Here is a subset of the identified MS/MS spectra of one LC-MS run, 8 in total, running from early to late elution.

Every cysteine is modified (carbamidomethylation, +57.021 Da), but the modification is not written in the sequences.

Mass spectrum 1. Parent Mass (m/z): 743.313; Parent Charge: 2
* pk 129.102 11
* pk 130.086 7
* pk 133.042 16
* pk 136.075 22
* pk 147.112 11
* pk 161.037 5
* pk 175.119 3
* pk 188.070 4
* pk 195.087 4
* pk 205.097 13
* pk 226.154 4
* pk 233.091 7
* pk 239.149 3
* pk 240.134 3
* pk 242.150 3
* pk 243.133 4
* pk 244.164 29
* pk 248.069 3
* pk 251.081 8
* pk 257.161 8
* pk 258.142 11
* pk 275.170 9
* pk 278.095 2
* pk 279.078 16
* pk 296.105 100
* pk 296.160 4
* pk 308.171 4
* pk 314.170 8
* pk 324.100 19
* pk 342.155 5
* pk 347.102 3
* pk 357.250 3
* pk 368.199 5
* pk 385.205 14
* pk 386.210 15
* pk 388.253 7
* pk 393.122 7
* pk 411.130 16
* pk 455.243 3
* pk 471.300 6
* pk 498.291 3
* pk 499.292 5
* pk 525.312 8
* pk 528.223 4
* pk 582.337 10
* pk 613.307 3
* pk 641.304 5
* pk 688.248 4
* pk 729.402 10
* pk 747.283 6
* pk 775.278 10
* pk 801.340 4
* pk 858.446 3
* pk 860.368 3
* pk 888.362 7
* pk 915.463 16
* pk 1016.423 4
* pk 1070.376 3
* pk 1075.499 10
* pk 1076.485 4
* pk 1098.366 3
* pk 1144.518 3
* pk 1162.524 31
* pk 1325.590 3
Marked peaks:
| m/z | ion |
|---|---|
| 147.112 | y1 +K |
| 275.170 | y2 +Q |
| 388.253 | y3 +I |
| 525.312 | y4 +H |
| 582.337 | y5 +G |
| 729.402 | y6 +F |
| 858.446 | y7 +E |
| 915.463 | y8 +G |
| 1075.499 | y9 +C |
| 1162.524 | y10 +S |
| 1325.590 | y11 +Y |
| 324.100 | b2 +CY |
| 411.130 | b3 +S |
| 1098.366 | b9 |
| 129.102 | y1-H2O |
| 130.086 | y1-NH3 |
| 257.161 | y2-H2O |
| 258.142 | y2-NH3 |
| 1144.518 | y10-H2O |
| 393.122 | b3-H2O |
| 133.042 | a1 |
| 296.105 | a2 |
| 1070.376 | a9 |
| 195.087 | int(GH) |
| 205.097 | int(FG) |
| 242.150 | int(IQ) |
| 248.069 | int(SC) |
| 308.171 | int(GHI) |
| 342.155 | int(FGH) |
| 347.102 | int(CGE) |
| 136.075 | immonium Y |
Potential peptides:
* CYSCGEFGHIQK - very strong

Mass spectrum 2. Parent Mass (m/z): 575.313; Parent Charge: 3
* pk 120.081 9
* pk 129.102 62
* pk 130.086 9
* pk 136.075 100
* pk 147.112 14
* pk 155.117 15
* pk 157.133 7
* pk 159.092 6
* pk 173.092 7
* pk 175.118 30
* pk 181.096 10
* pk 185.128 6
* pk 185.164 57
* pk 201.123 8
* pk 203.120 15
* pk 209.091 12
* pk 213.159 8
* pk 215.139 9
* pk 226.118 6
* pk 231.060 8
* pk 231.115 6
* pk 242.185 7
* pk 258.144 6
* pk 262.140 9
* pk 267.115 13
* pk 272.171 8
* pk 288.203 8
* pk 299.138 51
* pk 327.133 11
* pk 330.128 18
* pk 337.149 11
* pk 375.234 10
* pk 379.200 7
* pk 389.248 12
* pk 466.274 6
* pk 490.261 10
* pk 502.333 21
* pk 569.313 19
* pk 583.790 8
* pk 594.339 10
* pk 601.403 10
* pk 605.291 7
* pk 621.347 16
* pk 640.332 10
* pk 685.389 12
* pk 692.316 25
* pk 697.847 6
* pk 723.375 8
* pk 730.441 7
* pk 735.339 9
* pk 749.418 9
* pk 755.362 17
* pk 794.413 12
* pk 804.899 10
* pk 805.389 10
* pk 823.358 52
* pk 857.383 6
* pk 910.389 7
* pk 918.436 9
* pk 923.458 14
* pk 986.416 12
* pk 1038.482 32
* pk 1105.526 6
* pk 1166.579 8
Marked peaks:
| m/z | ion |
|---|---|
| 175.118 | y1 +R |
| 288.203 | y2 +L |
| 389.248 | y3 +T |
| 502.333 | y4 +L |
| 601.403 | y5 +V |
| 730.441 | y6 +E |
| 621.347 | y10++ |
| 685.389 | y11++ +K |
| 749.418 | y12++ +Q |
| 209.091 | b2-H2O |
| 337.149 | b3-H2O |
| 1105.526 | b9-H2O |
| 569.313 | p-H2O+++ |
Potential peptides:
* EPQKRPEEEVLTLR - very strong

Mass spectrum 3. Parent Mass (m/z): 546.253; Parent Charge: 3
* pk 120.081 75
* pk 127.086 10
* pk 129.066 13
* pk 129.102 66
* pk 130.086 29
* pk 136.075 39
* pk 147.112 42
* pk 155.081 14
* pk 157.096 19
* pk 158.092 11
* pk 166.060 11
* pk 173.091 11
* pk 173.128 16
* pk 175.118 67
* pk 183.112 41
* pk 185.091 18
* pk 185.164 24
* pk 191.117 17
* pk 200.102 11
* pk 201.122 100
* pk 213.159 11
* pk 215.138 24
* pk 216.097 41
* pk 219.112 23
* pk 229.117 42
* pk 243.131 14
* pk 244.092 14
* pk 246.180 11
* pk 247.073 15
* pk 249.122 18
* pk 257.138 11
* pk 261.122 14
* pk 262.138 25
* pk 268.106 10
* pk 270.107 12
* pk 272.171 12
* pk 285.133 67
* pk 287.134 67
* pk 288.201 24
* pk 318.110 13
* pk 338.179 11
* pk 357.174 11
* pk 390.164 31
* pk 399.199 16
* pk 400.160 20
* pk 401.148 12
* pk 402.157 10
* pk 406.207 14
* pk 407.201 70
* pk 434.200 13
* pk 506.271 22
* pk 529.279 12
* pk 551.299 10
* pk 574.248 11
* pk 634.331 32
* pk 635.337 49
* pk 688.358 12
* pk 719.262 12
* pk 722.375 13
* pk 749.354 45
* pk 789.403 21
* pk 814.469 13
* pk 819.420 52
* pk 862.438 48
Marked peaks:
| m/z | ion |
|---|---|
| 147.112 | y1 +K |
| 246.180 | y2 +V |
| 635.337 | y5 +PYE |
| 722.375 | y6 +S |
| 819.420 | y7 +P |
| 247.073 | b2 +MD |
| 318.110 | b3 +A |
| 719.262 | b7 |
| 129.102 | y1-H2O |
| 130.086 | y1-NH3 |
| 401.148 | b4-H2O |
| 136.075 | immonium Y |
Potential peptides:
* MDATANDVPSPYEVK - very strong

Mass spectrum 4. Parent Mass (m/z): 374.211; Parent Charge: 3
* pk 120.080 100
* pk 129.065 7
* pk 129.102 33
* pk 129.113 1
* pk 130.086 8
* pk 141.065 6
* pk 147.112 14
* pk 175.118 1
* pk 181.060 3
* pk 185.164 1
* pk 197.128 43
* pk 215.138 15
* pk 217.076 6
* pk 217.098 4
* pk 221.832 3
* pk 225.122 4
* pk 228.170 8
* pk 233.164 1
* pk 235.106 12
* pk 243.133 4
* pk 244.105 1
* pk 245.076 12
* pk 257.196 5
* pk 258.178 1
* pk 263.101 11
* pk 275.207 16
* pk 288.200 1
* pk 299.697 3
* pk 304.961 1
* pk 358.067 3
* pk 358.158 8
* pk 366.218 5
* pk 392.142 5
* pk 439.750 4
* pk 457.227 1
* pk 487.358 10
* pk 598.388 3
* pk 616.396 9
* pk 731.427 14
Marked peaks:
| m/z | ion |
|---|---|
| 147.112 | y1 +K |
| 275.207 | y2 +K |
| 487.358 | y4 +LV |
| 616.396 | y5 +E |
| 731.427 | y6 +D |
| 366.218 | y6++ |
| 439.750 | y7++ +F |
| 243.133 | b2 +EL |
| 129.102 | y1-H2O |
| 130.086 | y1-NH3 |
| 257.196 | y2-H2O |
| 258.178 | y2-NH3 |
| 598.388 | y5-H2O |
| 299.697 | y5-H2O++ |
| 225.122 | b2-H2O |
| 215.138 | a2 |
| 228.170 | int(VK) |
| 235.106 | int(FD-CO) |
| 245.076 | int(DE) |
| 263.101 | int(FD) |
| 358.158 | int(DEL) |
| 392.142 | int(FDE) |
| 457.227 | int(DELV) |
| 120.080 | immonium F |
Potential peptides:
* ELFDELVKK - very strong

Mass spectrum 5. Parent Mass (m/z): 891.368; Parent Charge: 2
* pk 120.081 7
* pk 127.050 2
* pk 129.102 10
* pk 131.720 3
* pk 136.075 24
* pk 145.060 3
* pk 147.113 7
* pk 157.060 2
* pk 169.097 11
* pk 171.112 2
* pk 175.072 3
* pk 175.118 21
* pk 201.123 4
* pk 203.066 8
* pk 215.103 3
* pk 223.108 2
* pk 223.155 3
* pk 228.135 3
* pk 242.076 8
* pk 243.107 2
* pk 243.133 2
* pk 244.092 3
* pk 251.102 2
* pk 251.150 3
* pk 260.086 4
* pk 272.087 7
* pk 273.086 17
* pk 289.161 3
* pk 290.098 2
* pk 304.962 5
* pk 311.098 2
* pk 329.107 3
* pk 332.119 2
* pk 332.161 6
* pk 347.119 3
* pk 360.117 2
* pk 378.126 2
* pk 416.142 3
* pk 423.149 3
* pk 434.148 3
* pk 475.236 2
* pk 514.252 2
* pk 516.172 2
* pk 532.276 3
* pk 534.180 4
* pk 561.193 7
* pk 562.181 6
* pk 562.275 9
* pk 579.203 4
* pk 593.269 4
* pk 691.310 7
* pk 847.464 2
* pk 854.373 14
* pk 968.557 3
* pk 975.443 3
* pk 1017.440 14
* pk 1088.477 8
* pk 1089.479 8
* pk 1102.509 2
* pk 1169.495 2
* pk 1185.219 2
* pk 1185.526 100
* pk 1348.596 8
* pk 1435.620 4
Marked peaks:
| m/z | ion |
|---|---|
| 175.118 | y1 +R |
| 289.161 | y2 +N |
| 475.236 | y3 +W |
| 562.275 | y4 +S |
| 691.310 | y5 +E |
| 854.373 | y6 +Y |
| 1017.440 | y7 +Y |
| 1088.477 | y8 +A |
| 1185.526 | y9 +P |
| 593.269 | y9++ |
| 1348.596 | y10 +Y |
| 1435.620 | y11 +S |
| 145.060 | b2 +GS |
| 260.086 | b3 +D |
| 347.119 | b4 +S |
| 434.148 | b5 +S |
| 127.050 | b2-H2O |
| 242.076 | b3-H2O |
| 329.107 | b4-H2O |
| 416.142 | b5-H2O |
| 579.203 | b6-H2O |
| 157.060 | int(SS-H2O) |
| 169.097 | int(PA) |
| 175.072 | int(SS) |
| 203.066 | int(SD) |
| 223.108 | int(SY-CO) |
| 251.102 | int(SY) |
| 272.087 | int(SDS-H2O) |
| 290.098 | int(SDS) |
| 332.161 | int(YPA) |
| 136.075 | immonium Y |
| 1089.479 | y8 M+1 |
Potential peptides:
* GSDSSYPAYYESWNR - very strong

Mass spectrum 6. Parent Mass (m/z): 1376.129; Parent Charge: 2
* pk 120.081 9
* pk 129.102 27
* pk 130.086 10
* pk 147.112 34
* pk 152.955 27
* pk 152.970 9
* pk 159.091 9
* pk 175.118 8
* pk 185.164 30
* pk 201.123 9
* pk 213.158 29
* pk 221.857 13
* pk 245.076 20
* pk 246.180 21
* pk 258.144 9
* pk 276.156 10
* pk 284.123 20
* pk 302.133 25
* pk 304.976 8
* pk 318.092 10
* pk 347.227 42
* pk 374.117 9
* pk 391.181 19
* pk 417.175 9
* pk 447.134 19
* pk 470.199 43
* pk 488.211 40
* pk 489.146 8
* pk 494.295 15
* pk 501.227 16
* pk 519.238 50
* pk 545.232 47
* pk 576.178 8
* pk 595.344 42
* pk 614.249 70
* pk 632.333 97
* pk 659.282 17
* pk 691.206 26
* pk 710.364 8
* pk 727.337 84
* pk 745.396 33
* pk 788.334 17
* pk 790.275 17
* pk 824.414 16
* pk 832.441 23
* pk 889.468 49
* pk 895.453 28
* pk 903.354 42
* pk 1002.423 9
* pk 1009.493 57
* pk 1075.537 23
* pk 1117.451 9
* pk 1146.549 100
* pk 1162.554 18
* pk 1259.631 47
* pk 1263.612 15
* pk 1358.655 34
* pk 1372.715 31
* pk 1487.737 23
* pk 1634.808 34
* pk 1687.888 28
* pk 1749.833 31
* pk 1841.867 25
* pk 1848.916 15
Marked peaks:
| m/z | ion |
|---|---|
| 147.112 | y1 +K |
| 246.180 | y2 +V |
| 347.227 | y3 +T |
| 494.295 | y4 +F |
| 595.344 | y5 +T |
| 710.364 | y6 +D |
| 824.414 | y7 +N |
| 895.453 | y8 +A |
| 1009.493 | y9 +N |
| 1146.549 | y10 +H |
| 1259.631 | y11 +I |
| 1372.715 | y12 +I |
| 1487.737 | y13 +D |
| 1634.808 | y14 +F |
| 1749.833 | y15 +D |
| 1848.916 | y16 +V |
| 213.158 | b2 +VL |
| 659.282 | b6 |
| 788.334 | b7 +E |
| 903.354 | b8 +D |
| 1002.423 | b9 +V |
| 1117.451 | b10 +D |
| 129.102 | y1-H2O |
| 130.086 | y1-NH3 |
| 185.164 | a2 |
| 201.123 | int(LS) |
| 245.076 | int(DE) |
| 318.092 | int(SDD) |
| 374.117 | int(DEE) |
| 447.134 | int(SDDE) |
| 489.146 | int(DDEE) |
| 120.081 | immonium F |
Potential peptides:
* VLSDDEEDVDFDIIHNANDTFTVK - very strong

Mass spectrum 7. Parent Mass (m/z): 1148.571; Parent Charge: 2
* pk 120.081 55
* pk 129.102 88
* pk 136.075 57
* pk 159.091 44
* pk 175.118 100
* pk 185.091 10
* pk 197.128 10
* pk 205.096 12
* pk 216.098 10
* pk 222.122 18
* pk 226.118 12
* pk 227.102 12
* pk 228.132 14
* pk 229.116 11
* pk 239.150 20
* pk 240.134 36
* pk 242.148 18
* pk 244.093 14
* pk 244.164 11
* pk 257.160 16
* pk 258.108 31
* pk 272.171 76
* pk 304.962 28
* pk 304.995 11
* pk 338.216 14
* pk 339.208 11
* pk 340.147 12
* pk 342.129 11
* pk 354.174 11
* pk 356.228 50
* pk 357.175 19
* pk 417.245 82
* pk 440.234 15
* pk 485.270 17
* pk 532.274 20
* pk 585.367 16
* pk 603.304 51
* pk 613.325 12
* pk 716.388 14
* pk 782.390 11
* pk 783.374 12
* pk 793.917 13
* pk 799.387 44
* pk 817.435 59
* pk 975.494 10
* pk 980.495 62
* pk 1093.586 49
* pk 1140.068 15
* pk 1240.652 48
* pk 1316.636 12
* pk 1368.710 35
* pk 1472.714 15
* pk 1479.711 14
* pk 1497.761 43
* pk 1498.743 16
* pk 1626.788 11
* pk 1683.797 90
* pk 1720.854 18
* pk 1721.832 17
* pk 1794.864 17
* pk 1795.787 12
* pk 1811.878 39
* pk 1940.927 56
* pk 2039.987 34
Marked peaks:
| m/z | ion |
|---|---|
| 175.118 | y1 +R |
| 417.245 | y3 +LE |
| 532.274 | y4 +D |
| 603.304 | y5 +A |
| 716.388 | y6 +L |
| 817.435 | y7 +T |
| 980.495 | y8 +Y |
| 1093.586 | y9 +L |
| 1240.652 | y10 +F |
| 1368.710 | y11 +Q |
| 1497.761 | y12 +E |
| 1626.788 | y13 +E |
| 1683.797 | y14 +G |
| 1811.878 | y15 +Q |
| 1940.927 | y16 +E |
| 2039.987 | y17 +V |
| 257.160 | b2 +KQ |
| 356.228 | b3 +V |
| 485.270 | b4 +E |
| 613.325 | b5 +Q |
| 799.387 | b7 +GE |
| 1316.636 | b11 |
| 1479.711 | b12 +Y |
| 1794.864 | y15-NH3 |
| 239.150 | b2-H2O |
| 240.134 | b2-NH3 |
| 338.216 | b3-H2O |
| 339.208 | b3-NH3 |
| 1140.068 | p-NH3++ |
| 228.132 | int(QV) |
| 229.116 | int(VE) |
| 258.108 | int(EQ) |
| 357.175 | int(QVE) |
| 120.081 | immonium F |
| 136.075 | immonium Y |
Potential peptides:
* KQVEQGEEQFLYTLADLER - very strong

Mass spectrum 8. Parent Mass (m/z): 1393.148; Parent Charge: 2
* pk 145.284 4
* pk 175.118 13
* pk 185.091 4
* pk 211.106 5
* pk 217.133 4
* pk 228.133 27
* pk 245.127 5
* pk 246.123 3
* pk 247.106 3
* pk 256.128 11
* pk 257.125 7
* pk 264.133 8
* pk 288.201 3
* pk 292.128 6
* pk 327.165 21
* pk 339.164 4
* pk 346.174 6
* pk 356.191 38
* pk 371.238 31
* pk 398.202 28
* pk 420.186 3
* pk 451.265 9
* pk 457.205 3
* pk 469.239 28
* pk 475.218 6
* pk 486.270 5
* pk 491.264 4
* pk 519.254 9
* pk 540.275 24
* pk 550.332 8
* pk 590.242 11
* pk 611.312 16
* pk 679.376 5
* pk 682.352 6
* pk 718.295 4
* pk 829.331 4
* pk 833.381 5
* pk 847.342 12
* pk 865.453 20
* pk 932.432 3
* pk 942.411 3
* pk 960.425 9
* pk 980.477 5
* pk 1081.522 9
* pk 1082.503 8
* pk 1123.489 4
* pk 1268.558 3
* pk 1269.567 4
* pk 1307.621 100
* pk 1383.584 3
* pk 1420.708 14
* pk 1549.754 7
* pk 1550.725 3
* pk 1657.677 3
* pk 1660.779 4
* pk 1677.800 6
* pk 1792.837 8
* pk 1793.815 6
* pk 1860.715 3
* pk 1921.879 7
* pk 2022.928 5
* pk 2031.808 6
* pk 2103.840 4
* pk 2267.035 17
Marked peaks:
| m/z | ion |
|---|---|
| 175.118 | y1 +R |
| 288.201 | y2 +L |
| 451.265 | y3 +Y |
| 550.332 | y4 +V |
| 679.376 | y5 +E |
| 865.453 | y6 +W |
| 980.477 | y7 +D |
| 1081.522 | y8 +T |
| 1307.621 | y10 +PE |
| 1420.708 | y11 +I |
| 1549.754 | y12 +E |
| 1677.800 | y13 +Q |
| 1792.837 | y14 +D |
| 1921.879 | y15 +E |
| 2022.928 | y16 +T |
| 2267.035 | y18 +PF |
| 228.133 | b2 +VQ |
| 356.191 | b3 +Q |
| 519.254 | b4 +Y |
| 1660.779 | y13-NH3 |
| 211.106 | b2-NH3 |
| 339.164 | b3-NH3 |
| 217.133 | int(PF-CO) |
| 245.127 | int(PF) |
| 257.125 | int(QQ) |
| 264.133 | int(QY-CO) |
| 292.128 | int(QY) |
| 346.174 | int(PFT) |
| 420.186 | int(QQY) |
| 475.218 | int(PFTE) |
| 590.242 | int(PFTED) |
Potential peptides:
* VQQYPFTEDQEIPETDWEVYLR - very strong

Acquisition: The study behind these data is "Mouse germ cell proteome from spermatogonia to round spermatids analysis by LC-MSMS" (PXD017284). Sample source (organism): Mus musculus. Recorded for this sample: material: male germ cells; fraction: fraction 1. enzyme=trypsin. Acquisition: HCD on Q Exactive HF.